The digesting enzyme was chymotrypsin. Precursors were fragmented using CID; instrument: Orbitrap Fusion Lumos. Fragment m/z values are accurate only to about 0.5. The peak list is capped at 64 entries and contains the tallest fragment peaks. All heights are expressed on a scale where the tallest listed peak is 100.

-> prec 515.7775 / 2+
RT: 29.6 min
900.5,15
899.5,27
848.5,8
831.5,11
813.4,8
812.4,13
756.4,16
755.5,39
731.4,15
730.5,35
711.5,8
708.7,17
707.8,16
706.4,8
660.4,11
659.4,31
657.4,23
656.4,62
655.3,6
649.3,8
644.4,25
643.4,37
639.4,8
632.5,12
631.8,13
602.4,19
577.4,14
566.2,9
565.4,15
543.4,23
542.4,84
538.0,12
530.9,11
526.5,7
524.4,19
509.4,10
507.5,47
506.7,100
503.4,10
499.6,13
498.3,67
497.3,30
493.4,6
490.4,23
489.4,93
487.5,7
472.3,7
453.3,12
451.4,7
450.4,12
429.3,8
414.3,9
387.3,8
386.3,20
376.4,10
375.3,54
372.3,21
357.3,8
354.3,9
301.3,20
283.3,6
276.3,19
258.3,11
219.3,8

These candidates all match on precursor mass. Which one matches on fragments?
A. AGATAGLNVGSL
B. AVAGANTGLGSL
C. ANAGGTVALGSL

Pick A, AGATAGLNVGSL.

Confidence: very high
Assigned peaks: 219.3 -> y2 | 276.3 -> y3 | 375.3 -> y4 | 489.4 -> y5 | 602.4 -> y6 | 659.4 -> y7 | 730.5 -> y8 | 831.5 -> y9 | 301.3 -> b4 | 372.3 -> b5 | 429.3 -> b6 | 542.4 -> b7 | 656.4 -> b8 | 755.5 -> b9 | 812.4 -> b10 | 899.5 -> b11 | 357.3 -> y4-H2O | 472.3 -> y5-NH3 | 283.3 -> b4-H2O | 354.3 -> b5-H2O | 524.4 -> b7-H2O | 639.4 -> b8-NH3 | 506.7 -> p-H2O++ | 376.4 -> y4 isotope | 490.4 -> y5 isotope | 543.4 -> b7 isotope | 657.4 -> b8 isotope | 660.4 -> y7 isotope | 731.4 -> y8 isotope | 756.4 -> b9 isotope | 813.4 -> b10 isotope | 900.5 -> b11 isotope